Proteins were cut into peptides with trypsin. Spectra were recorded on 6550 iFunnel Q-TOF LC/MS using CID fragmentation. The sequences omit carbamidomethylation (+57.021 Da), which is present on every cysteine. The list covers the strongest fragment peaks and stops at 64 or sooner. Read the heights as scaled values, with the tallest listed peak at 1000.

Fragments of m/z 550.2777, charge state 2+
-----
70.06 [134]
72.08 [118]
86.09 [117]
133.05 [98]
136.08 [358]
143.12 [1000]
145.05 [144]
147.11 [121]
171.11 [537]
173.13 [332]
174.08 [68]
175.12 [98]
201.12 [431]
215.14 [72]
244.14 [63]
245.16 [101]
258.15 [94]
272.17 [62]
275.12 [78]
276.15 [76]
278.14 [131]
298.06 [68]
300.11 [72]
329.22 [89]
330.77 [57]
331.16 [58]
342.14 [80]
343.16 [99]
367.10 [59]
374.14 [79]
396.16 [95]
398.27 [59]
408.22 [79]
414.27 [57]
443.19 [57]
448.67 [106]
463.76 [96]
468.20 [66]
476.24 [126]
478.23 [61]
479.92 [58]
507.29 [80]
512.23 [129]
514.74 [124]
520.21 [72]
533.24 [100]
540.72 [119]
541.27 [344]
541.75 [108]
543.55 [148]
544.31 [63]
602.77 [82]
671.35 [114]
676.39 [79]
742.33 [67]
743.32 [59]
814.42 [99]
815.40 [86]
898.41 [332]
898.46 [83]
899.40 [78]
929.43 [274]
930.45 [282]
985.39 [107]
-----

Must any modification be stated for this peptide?
No modifications to list.

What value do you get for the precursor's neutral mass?
Neutral mass = 2 × (m/z − 1.00728) = 1098.541 Da.

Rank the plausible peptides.
AVDGSYVFNK 0.99

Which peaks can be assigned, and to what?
{"V immonium": 72.08, "Y immonium": 136.08, "a2": 143.12, "y1": 147.11, "b2": 171.11, "b4": 343.16, "y3": 408.22, "y4": 507.29, "p-H2O++": 541.27, "y7": 814.42, "y8": 929.43}

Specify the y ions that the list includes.
y1, y3, y4, y7 and y8.

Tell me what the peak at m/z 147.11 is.
m/z 147.11 is identified as y1, representing the last residue (K), charge 1+.

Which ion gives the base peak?
The ion observed at m/z 143.12 is a2. It represents the first 2 residues (AV), charge 1+, minus CO.